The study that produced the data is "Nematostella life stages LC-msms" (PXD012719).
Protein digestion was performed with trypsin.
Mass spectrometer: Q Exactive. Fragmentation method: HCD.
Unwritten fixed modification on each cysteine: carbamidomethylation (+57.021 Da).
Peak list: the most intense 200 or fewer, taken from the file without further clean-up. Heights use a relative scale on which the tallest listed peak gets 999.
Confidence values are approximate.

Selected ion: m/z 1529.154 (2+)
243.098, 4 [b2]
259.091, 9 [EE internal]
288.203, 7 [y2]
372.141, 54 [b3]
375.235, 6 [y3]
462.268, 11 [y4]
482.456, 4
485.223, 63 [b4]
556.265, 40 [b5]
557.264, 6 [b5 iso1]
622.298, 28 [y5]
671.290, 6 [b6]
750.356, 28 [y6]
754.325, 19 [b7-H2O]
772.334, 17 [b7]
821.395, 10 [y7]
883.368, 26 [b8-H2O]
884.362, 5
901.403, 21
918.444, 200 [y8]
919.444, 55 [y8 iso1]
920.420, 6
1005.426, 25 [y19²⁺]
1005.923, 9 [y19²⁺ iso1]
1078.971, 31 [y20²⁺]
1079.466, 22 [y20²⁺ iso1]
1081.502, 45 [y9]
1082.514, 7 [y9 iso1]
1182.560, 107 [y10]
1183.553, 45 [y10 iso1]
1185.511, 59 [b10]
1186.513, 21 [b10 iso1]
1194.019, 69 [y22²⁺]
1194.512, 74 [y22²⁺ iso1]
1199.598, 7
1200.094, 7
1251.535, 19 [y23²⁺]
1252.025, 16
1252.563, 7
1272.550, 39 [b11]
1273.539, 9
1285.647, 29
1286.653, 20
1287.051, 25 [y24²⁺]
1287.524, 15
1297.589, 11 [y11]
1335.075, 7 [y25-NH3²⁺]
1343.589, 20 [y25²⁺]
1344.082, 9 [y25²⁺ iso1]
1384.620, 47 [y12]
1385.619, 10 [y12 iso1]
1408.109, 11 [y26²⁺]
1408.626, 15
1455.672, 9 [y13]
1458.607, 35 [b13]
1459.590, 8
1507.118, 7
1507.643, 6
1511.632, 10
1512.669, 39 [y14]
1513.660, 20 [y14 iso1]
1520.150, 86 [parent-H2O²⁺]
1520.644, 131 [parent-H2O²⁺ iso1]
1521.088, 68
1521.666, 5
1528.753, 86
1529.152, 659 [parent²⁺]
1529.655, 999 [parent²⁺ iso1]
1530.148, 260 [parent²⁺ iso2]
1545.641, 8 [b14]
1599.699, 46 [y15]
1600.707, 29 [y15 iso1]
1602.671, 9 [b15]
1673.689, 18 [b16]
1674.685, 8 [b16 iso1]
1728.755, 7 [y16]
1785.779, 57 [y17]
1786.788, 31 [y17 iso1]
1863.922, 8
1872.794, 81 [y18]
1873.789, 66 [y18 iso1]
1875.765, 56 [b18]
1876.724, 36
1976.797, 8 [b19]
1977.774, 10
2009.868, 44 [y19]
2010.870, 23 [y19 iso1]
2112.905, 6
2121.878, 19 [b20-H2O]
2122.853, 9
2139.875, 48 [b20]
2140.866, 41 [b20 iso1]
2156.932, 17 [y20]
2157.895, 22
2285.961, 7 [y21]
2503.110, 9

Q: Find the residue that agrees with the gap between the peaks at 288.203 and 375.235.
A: Difference 87.032, in line with serine (S) (residue mass 87.032).

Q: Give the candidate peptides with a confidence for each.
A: [Acetyl]-AEELADTEFHSGESGASDTYPAQCSSLR (confidence 0.99)

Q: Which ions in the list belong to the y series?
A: y2, y3, y4, y5, y6, y7, y8, y9, y10, y11, y12, y13, y14, y15, y16, y17, y18, y19, y20, y21, y22, y23, y24, y25 and y26.

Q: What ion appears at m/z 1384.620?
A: That peak, m/z 1384.620, is y12: the last 12 residues (SDTYPAQCSSLR), charge 1+.